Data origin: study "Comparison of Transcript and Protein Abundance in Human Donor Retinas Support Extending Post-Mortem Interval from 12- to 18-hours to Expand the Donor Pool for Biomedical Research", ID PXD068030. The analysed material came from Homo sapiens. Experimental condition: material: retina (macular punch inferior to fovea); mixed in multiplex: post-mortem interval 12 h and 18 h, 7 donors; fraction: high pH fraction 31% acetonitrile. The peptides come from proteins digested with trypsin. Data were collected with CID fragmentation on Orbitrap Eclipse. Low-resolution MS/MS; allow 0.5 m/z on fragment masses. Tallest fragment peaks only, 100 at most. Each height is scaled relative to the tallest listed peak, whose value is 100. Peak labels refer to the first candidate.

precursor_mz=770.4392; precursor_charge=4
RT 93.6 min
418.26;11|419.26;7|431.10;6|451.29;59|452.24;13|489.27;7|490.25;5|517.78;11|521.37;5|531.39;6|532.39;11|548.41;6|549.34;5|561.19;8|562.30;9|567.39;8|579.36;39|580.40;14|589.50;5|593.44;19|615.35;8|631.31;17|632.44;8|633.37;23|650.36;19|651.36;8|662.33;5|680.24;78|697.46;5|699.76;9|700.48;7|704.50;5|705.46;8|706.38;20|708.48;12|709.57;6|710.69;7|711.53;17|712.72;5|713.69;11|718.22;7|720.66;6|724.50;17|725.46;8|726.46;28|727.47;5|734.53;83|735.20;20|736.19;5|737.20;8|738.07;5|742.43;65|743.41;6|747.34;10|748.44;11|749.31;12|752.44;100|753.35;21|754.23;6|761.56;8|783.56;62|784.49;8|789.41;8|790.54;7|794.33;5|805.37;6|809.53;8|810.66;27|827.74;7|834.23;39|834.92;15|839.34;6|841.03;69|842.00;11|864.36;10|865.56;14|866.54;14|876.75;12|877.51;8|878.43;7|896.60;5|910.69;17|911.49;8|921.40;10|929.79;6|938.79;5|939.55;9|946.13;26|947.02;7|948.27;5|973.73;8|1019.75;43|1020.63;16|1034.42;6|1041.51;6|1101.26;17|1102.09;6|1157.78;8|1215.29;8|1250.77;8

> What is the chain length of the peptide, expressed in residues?
19 residues.

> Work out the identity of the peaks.
y1 451.29 | y2 579.36 | y3 650.36 | y6 1041.51 | y9^2+ 699.76 | y11^2+ 973.73 | b6 921.40 | b7 1034.42 | b9^2+ 783.56 | b10^2+ 841.03 | b12^2+ 946.13 | b13^2+ 1019.75 | b14^2+ 1101.26 | b15^2+ 1157.78 | b16^2+ 1215.29 | b17^2+ 1250.77 | y2-NH3 562.30 | y3-NH3 633.37 | y4-H2O 747.34 | y4-NH3 or y10-H2O^2+ 748.44 | y1 iso1 452.24 | y2 iso1 580.40

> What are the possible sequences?
(+304.21)-EGFDPAIVK(+304.21)DPLFYLDAQK(+304.21) [99%]

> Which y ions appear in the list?
y1, y2, y3, y6, y9 and y11.

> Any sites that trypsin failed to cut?
Missed after K9; count 1.

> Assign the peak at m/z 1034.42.
Ion b7 is the peak at m/z 1034.42: the first 7 residues (EGFDPAI), charge 1+.